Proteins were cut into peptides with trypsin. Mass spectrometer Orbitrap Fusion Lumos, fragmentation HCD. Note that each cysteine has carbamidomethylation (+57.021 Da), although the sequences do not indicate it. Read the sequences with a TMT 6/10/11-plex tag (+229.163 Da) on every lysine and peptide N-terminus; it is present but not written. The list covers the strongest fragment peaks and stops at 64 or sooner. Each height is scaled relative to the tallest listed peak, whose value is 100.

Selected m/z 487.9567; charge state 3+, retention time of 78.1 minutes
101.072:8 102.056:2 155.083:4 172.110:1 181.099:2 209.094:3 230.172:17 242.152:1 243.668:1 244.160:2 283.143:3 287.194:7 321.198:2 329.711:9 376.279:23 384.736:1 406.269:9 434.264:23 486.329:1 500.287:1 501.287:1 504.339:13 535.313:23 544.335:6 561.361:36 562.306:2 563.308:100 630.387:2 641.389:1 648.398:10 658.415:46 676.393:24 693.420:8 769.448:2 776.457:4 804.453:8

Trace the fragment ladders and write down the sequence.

The precursor ion at m/z 487.9567 carries charge 3+, so its neutral mass is 1460.848 Da.

y series, C-terminal end first, starting from the mass of water plus a proton (19.018):
y1 376.279: +357.261 = K(+229.16)
y2 504.339: +128.060 = Q
y3 561.361: +57.022 = G
y4 658.415: +97.054 = P
The gap from the last y ion to the whole peptide (MH+) is 803.44, which corresponds to an unread stretch

Reading the b ions from the N-terminus, with a proton (1.007) as the start:
b1 287.194: +286.187 = G with the terminal +229.16
b2 434.264: +147.070 = F
b3 563.308: +129.044 = E
b4 676.393: +113.085 = L/I
b5 804.453: +128.060 = Q

We match the spectrum to GFELQPGQK, calculated mass 1460.839 Da. The masses do not tell L from I, so that choice is not read from the ladders.

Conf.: near certain
Matched peaks: 101.072 imm(Q) | 102.056 imm(E) | 155.083 int PG | 230.172 cleaved tag | 242.152 int LQ | 244.160 y2-NH3++ | 283.143 int QPG | 287.194 b1 | 321.198 y4-NH3++ | 329.711 y4++ | 376.279 y1 | 406.269 a2 | 434.264 b2 | 486.329 y2-H2O | 504.339 y2 | 535.313 a3 | 544.335 y3-NH3 | 561.361 y3 | 563.308 b3 | 641.389 y4-NH3 | 648.398 a4 | 658.415 y4 | 676.393 b4 | 769.448 y5-NH3 | 776.457 a5 | 804.453 b5